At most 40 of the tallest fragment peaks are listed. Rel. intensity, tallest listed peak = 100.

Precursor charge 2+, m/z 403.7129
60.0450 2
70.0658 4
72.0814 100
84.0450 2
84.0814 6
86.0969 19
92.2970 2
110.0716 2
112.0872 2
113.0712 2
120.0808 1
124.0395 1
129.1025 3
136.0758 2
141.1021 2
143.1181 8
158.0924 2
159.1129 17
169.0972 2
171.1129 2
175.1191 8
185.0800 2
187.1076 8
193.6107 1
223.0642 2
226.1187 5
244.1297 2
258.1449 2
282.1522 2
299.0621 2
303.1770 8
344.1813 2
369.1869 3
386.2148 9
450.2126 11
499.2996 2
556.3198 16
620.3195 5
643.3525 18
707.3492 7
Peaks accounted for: 175.1191: y1+ +R; 303.1770: y3+ +GA; 450.2126: y4+ +M(ox); 282.1522: y5++ +I; 620.3195: y6+ +G; 707.3492: y7+ +S; 187.1076: b2+ +VS; 244.1297: b3+ +G; 158.0924: y1-NH3+; 386.2148: y4-CH4SO+; 499.2996: y5-CH4SO+; 556.3198: y6-CH4SO+; 643.3525: y7-CH4SO+; 169.0972: b2-H2O+; 226.1187: b3-H2O+; 159.1129: a2+; 143.1181: int(GI-CO); 171.1129: int(GI); 258.1449: int(SGI); 60.0450: imm S; 72.0814: imm V; 86.0969: imm L/I; 112.0872: imm R-NH3
Plausible peptides:
* VSGIM(ox)GAR | confident, 99%
PTMs: oxidation on M5 | Elemental formula: C32H59N11O11S | Calculated mass: 805.4116 Da | Share of listed intensity explained: 87% | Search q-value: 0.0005 | Neutral mass: 805.411 Da

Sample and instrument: The peptides result from digestion with trypsin. The method of fragmentation was HCD.